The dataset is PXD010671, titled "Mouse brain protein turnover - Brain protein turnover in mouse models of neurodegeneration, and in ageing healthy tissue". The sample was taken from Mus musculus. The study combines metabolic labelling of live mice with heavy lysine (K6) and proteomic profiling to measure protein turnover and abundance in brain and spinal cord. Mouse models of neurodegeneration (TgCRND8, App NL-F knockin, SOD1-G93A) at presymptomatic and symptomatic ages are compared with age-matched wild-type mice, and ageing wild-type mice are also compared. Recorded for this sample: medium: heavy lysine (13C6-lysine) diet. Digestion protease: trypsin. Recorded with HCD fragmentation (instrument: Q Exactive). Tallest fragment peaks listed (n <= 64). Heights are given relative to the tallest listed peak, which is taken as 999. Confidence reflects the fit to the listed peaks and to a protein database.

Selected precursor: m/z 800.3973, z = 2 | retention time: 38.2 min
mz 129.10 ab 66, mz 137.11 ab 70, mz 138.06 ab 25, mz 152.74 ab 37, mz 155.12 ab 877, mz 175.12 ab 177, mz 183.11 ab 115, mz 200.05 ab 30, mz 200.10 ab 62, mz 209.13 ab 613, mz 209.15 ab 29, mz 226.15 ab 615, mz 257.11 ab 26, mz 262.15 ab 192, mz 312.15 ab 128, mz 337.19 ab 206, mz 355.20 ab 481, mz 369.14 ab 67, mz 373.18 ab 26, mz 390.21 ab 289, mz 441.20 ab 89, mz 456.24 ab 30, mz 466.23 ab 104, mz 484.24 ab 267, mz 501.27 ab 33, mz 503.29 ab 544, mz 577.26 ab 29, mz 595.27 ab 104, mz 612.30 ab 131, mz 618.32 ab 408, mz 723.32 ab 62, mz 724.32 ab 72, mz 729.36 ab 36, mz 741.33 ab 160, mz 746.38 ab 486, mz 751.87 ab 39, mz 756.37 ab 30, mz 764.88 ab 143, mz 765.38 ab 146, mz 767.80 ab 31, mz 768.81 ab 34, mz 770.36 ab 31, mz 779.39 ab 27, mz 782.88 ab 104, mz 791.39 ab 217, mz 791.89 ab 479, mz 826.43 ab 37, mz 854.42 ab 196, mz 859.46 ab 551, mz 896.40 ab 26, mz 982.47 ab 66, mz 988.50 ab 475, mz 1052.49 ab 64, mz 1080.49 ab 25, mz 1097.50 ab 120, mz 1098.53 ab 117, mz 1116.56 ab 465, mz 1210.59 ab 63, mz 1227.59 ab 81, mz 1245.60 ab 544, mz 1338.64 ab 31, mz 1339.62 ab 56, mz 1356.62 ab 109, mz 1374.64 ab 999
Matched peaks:
m/z 175.12: y_1+
m/z 209.13: b_2-NH3+
m/z 226.15: b_2+
m/z 262.15: y_2+
m/z 337.19: b_3-H2O+
m/z 355.20: b_3+
m/z 373.18: y_3-NH3+
m/z 390.21: y_3+
m/z 456.24: a_4+
m/z 466.23: b_4-H2O+
m/z 484.24: b_4+
m/z 503.29: y_4+
m/z 595.27: b_5-NH3+
m/z 612.30: b_5+
m/z 618.32: y_5+
m/z 723.32: b_6-H2O+
m/z 724.32: b_6-NH3+
m/z 729.36: y_6-NH3+
m/z 741.33: b_6+
m/z 746.38: y_6+
m/z 751.87: y_12++
m/z 791.39: p-H2O++
m/z 791.89: p-NH3++
m/z 826.43: a_7+
m/z 854.42: b_7+
m/z 859.46: y_7+
m/z 982.47: b_8+
m/z 988.50: y_8+
m/z 1097.50: b_9+
m/z 1116.56: y_9+
m/z 1210.59: b_10+
m/z 1227.59: y_10-H2O+
m/z 1245.60: y_10+
m/z 1338.64: b_11+
m/z 1374.64: y_11+
Proposed peptide: (+26.02)-AKEEQELQDIQSR
Confidence in the match: highly likely
Modified residues: an acetaldehyde adduct on the N-terminus | Theoretical neutral mass: 1598.7900 Da | Matched intensity: 78% | Bond coverage: 12 of 12 | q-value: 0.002 | Source protein: Neuronal membrane glycoprotein M6-b (Gpm6b, P35803) | Species: Mus musculus